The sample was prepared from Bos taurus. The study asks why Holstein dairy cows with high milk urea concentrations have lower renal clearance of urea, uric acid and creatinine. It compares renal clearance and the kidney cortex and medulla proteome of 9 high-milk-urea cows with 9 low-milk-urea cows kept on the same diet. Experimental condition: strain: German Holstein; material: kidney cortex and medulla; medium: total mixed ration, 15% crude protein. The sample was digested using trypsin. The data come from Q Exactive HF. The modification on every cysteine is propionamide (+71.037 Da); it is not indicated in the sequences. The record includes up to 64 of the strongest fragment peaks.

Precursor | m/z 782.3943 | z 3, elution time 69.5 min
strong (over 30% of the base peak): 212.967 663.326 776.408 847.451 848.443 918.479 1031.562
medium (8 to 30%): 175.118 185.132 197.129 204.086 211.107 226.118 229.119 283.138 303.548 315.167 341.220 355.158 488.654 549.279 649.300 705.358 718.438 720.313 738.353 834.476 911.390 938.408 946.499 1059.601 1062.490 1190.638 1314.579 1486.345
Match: DKAPGQLECETAIAALNSCLR
Est. probability: 90%
Monoisotopic mass: 2344.1515 Da
Share of listed intensity explained: 54%
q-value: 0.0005
Species: Bos taurus
Stretches of unproven order: D1-A3, P4-A12, S18-L20
Matched peaks: 175.118 y_1; 226.118 b_2-H2O; 283.138 int(PGQ); 315.167 b_3; 549.279 y_4; 649.300 b_12-NH3++; 663.326 y_5; 776.408 y_6; 847.451 y_7; 918.479 y_8; 1031.562 y_9; 1314.579 b_12